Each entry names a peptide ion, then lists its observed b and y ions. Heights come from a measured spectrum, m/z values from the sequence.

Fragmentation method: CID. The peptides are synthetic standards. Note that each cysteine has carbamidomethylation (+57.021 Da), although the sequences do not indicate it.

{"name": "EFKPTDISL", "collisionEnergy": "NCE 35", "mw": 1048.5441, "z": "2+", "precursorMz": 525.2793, "mz": [219.134, 277.118, 332.218, 387.224, 405.213, 416.216, 447.245, 459.732, 460.758, 502.266, 548.293, 603.314, 645.345, 718.341, 773.440, 831.425, 918.457], "intensity": [999, 26, 250, 131, 263, 53, 66, 513, 118, 79, 26, 39, 408, 105, 118, 657, 302], "ann": ["y2+", "b2+", "y3+", "y7++", "b3+", "b7++", "y4+", "b8++", "y8++", "b4+", "y5+", "b5+", "y6+", "b6+", "y7+", "b7+", "b8+"]}

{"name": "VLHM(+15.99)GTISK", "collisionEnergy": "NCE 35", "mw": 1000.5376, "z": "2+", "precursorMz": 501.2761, "mz": [147.113, 213.160, 234.145, 347.229, 350.219, 384.707, 395.200, 448.277, 451.742, 505.298, 652.333, 655.323, 768.407, 789.392, 855.439], "intensity": [10, 30, 60, 30, 100, 10, 999, 10, 190, 20, 130, 10, 50, 170, 40], "ann": ["y1+", "b2+", "y2+", "y3+", "b3+", "b7++", "y7++", "y4+", "y8++", "y5+", "y6+", "b6+", "b7+", "y7+", "b8+"]}

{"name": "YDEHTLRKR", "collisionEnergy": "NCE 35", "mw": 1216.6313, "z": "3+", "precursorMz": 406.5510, "mz": [175.119, 279.098, 286.703, 303.214, 337.227, 380.169, 458.220, 470.278, 522.267, 527.791, 545.199], "intensity": [90, 140, 30, 10, 110, 50, 10, 999, 130, 659, 20], "ann": ["y1+", "b2+", "y4++", "y2+", "y5++", "b6++", "b7++", "y7++", "b8++", "y8++", "b4+"]}

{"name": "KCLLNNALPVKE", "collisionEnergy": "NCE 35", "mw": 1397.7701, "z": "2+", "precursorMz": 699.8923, "mz": [276.155, 289.133, 375.224, 402.217, 407.716, 472.277, 512.784, 515.301, 562.318, 585.361, 626.366, 629.344, 635.845, 656.398, 743.387, 770.441, 814.424, 884.484, 927.508, 997.568, 1024.561, 1110.652, 1123.629, 1270.682], "intensity": [210, 20, 20, 20, 10, 669, 20, 30, 10, 90, 20, 20, 80, 30, 20, 40, 80, 90, 999, 90, 20, 100, 400, 200], "ann": ["y2+", "b2+", "y3+", "b3+", "b7++", "y4+", "b9++", "b4+", "b10++", "y5+", "b11++", "b5+", "y11++", "y6+", "b6+", "y7+", "b7+", "y8+", "b8+", "y9+", "b9+", "y10+", "b10+", "y11+"]}

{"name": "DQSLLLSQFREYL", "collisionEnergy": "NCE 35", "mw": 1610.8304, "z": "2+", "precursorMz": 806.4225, "mz": [244.093, 295.165, 331.125, 424.208, 444.209, 557.293, 580.309, 594.822, 641.364, 659.344, 670.377, 684.880, 727.377, 740.875, 748.909, 757.409, 855.436, 885.468, 942.468, 1032.536, 1055.552, 1168.636, 1188.637, 1281.720, 1317.680, 1368.752], "intensity": [20, 80, 20, 30, 30, 140, 240, 70, 30, 509, 300, 220, 999, 629, 30, 110, 180, 180, 599, 160, 350, 180, 230, 30, 330, 70], "ann": ["b2+", "y2+", "b3+", "y3+", "b4+", "b5+", "y4+", "b10++", "y10++", "b11++", "b6+", "y11++", "y5+", "b12++", "y12++", "b7+", "y6+", "b8+", "y7+", "b9+", "y8+", "y9+", "b10+", "y10+", "b11+", "y11+"]}

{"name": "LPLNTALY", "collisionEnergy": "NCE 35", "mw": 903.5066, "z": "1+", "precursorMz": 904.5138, "mz": [324.228, 438.271, 467.250, 539.319, 581.293, 610.356, 694.377, 723.440, 791.430], "intensity": [21, 126, 32, 158, 63, 999, 21, 768, 116], "ann": ["b3+", "b4+", "y4+", "b5+", "y5+", "b6+", "y6+", "b7+", "y7+"]}

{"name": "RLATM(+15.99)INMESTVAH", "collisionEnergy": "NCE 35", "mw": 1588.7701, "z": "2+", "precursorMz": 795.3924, "mz": [227.114, 270.192, 326.182, 341.230, 408.723, 427.230, 442.277, 474.244, 514.262, 538.765, 574.757, 582.281, 589.313, 625.281, 632.805, 643.305, 682.339, 702.397, 717.858, 774.345, 816.440, 888.388, 947.480, 1001.472, 1076.523, 1148.507, 1163.555, 1249.555, 1264.602, 1320.592, 1363.671, 1433.676, 1434.708], "intensity": [50, 10, 40, 10, 20, 20, 30, 70, 130, 220, 20, 50, 60, 70, 20, 50, 70, 100, 80, 80, 100, 50, 150, 20, 320, 10, 50, 10, 170, 30, 589, 70, 999], "ann": ["y2+", "b2+", "y3+", "b3+", "b7++", "y4+", "b4+", "b8++", "y5+", "b9++", "y10++", "b10++", "b5+", "y11++", "b11++", "y6+", "b12++", "b6+", "b13++", "y7+", "b7+", "y8+", "b8+", "y9+", "b9+", "y10+", "b10+", "y11+", "b11+", "y12+", "b12+", "y13+", "b13+"]}

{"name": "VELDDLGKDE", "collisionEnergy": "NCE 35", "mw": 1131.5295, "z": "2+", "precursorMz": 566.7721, "mz": [229.118, 263.087, 342.202, 391.182, 435.732, 448.204, 452.717, 457.229, 493.245, 517.238, 561.288, 572.256, 676.315, 685.340, 742.362, 791.342, 870.457, 904.426, 985.484, 1033.468], "intensity": [460, 140, 120, 90, 80, 450, 130, 140, 170, 50, 60, 30, 180, 170, 80, 410, 210, 999, 170, 60], "ann": ["b2+", "y2+", "b3+", "y3+", "b8++", "y4+", "y8++", "b4+", "b9++", "y9++", "y5+", "b5+", "y6+", "b6+", "b7+", "y7+", "b8+", "y8+", "b9+", "y9+"]}

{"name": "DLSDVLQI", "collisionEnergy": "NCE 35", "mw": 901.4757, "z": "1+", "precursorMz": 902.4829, "mz": [316.150, 373.245, 431.177, 472.313, 530.246, 587.340, 643.330, 674.372, 771.388], "intensity": [20, 90, 70, 20, 490, 110, 949, 70, 999], "ann": ["b3+", "y3+", "b4+", "y4+", "b5+", "y5+", "b6+", "y6+", "b7+"]}

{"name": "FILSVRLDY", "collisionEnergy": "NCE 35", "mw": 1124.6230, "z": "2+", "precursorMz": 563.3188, "mz": [182.081, 261.160, 283.650, 297.108, 374.244, 376.701, 410.192, 433.243, 461.276, 472.782, 489.785, 665.362, 716.445, 752.394, 829.529, 865.478, 944.556], "intensity": [210, 460, 30, 40, 120, 30, 30, 140, 60, 849, 20, 110, 70, 390, 80, 999, 450], "ann": ["y1+", "b2+", "y4++", "y2+", "b3+", "y6++", "y3+", "y7++", "b4+", "b8++", "y8++", "y5+", "b6+", "y6+", "b7+", "y7+", "b8+"]}